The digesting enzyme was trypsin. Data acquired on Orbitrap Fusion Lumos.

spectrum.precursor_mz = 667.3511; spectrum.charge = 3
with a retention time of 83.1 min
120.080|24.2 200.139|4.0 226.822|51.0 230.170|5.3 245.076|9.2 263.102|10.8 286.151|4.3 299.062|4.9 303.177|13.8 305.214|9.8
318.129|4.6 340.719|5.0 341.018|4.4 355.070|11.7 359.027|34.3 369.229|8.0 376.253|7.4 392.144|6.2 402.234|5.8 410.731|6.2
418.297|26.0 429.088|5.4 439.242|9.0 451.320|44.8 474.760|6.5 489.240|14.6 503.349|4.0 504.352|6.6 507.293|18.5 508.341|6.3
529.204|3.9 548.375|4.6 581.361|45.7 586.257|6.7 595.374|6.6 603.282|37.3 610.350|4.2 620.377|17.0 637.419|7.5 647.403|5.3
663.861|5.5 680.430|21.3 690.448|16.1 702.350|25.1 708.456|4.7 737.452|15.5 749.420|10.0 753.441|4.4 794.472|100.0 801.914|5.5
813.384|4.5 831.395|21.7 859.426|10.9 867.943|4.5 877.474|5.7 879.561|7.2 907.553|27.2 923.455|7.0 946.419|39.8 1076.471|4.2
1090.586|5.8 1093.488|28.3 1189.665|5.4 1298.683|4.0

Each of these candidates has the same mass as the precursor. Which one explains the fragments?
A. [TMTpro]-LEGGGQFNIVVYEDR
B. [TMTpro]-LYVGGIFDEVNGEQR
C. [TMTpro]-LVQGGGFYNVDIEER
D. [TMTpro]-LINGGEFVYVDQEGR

B: [TMTpro]-LYVGGIFDEVNGEQR.

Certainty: 0.99
Fragment annotation: b5 (794.472); b2 (581.361); y8 (946.419); y5 (603.282); y9 (1093.488); b6 (907.553); b1 (418.297); y6 (702.350); imm F (120.080); y7 (831.395); b3 (680.430); b4 (737.452); y4 (489.240); y2 (303.177); int(FD) (263.102); intact tag (305.214); int(DE) (245.076); a6 (879.561); y5-NH3 (586.257); int(FDE) (392.144); y7-H2O (813.384); y2-NH3 (286.151); y9-NH3 (1076.471); b9 (1298.683)